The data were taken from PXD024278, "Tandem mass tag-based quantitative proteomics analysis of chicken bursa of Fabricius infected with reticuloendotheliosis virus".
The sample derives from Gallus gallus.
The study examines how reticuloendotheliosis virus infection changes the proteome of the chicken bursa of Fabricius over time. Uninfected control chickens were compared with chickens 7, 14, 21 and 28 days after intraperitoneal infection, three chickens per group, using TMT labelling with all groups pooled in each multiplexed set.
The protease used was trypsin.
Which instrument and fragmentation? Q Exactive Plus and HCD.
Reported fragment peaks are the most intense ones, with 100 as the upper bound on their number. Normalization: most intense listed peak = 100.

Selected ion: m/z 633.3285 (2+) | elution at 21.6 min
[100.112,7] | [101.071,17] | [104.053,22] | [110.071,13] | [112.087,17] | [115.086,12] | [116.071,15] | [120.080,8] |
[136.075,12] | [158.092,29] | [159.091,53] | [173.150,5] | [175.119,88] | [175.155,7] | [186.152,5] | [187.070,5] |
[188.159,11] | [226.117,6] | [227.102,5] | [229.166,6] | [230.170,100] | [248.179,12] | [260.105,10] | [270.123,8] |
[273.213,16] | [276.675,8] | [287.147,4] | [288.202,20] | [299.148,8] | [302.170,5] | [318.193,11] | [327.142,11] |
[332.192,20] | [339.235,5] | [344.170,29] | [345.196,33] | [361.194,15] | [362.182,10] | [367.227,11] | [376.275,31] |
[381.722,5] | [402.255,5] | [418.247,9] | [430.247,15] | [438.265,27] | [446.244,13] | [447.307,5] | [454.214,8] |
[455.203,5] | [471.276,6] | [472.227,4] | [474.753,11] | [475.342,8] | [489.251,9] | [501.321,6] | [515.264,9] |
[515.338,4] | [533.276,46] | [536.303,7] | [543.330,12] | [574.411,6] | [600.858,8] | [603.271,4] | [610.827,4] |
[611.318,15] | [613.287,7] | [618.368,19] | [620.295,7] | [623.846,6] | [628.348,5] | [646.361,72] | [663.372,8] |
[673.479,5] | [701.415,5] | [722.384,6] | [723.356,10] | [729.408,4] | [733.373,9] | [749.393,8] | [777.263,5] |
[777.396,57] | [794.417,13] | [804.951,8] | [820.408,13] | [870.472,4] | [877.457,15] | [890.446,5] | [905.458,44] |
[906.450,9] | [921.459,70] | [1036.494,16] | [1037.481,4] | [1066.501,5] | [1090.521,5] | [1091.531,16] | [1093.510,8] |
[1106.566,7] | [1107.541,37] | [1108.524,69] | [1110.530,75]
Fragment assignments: 175.119 y_1 +R, 361.194 y_2 +W, 489.251 y_3 +Q, 620.295 y_4 +M, 733.373 y_5 +I, 820.408 y_6 +S, 921.459 y_7 +T, 345.196 b_1 +(tmt)-D, 446.244 b_2 +T, 533.276 b_3 +S, 646.361 b_4 +I, 777.396 b_5 +M, 905.458 b_6 +Q, 1091.531 b_7 +W, 158.092 y_1-NH3, 344.170 y_2-NH3, 472.227 y_3-NH3, 603.271 y_4-NH3, 515.264 b_3-H2O, 628.348 b_4-H2O, 418.247 a_2, 618.368 a_4, 877.457 a_6, 260.105 MQ internal, 302.170 TSI internal, 101.071 immonium Q, 104.053 immonium M, 112.087 immonium R-NH3, 159.091 immonium W, 230.170 tag ion
Proposed peptide: (tmt)-DTSIMQWR
Confidence: 99%
Alternative assignments: none
Elemental formula: C52[13C]4H89N14[15N]O16S
Monoisotopic mass: 1264.6437 Da
Precursor mass error: -1.0 ppm
Backbone bonds with an ion: 7 of 7
Source protein: EMAP like 1 (EML1, A0A8V0YPQ2)
Taxon: Gallus gallus
Measured neutral mass: 1264.642 Da
Order not fixed by the main ion series: none